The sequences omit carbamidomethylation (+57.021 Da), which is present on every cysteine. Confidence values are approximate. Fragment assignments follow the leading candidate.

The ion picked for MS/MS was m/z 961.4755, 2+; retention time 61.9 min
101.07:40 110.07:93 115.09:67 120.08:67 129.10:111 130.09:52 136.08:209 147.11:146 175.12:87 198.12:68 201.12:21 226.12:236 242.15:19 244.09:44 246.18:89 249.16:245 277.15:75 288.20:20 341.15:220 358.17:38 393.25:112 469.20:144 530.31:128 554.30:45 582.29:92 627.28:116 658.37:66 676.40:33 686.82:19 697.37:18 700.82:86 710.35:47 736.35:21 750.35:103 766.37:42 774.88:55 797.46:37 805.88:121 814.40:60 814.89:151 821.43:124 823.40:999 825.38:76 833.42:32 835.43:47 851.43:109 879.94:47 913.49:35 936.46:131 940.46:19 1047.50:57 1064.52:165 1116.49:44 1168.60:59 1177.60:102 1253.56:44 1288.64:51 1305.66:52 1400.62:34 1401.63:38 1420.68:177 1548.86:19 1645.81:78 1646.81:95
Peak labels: y1 at 147.11, y2 at 246.18, y3 at 393.25, y4 at 530.31, y5 at 658.37, y6 at 821.43, y7 at 936.46, y8 at 1064.52, y9 at 1177.60, y10 at 1305.66, y11 at 1420.68, y12++ at 774.88, y13 at 1645.81, y13++ at 823.40, y14++ at 879.94, b2 at 277.15, y1-H2O at 129.10, y1-NH3 at 130.09, y8-NH3 at 1047.50, y10-NH3 at 1288.64, y12-NH3++ at 766.37, y13-H2O++ at 814.40, y13-NH3++ at 814.89, a2 at 249.16, int PQ-CO at 198.12, int PQ at 226.12, int QL at 242.15, int QD at 244.09, int PQD at 341.15, int PQDQ at 469.20, int PQDQL at 582.29, int PQDQLQ at 710.35, imm(Q) at 101.07, imm(H) at 110.07, imm(F) at 120.08, imm(Y) at 136.08, y13 isotope at 1646.81
Leading candidate: YLPQDQLQDYQHFVK, probability 99%
Mods: none
Molecular formula: C89H128N22O26
Precursor mass error: -0.3 ppm

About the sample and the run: The origin of the sample is Homo sapiens. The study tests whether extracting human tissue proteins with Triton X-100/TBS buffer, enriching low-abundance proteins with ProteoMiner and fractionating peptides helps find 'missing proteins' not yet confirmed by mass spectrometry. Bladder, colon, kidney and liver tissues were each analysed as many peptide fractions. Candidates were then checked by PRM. Sample details: material: kidney tissue; method: LC-MS/MS, Q Exactive HF. Proteins were subjected to digestion with trypsin. The peptide ions were fragmented by HCD.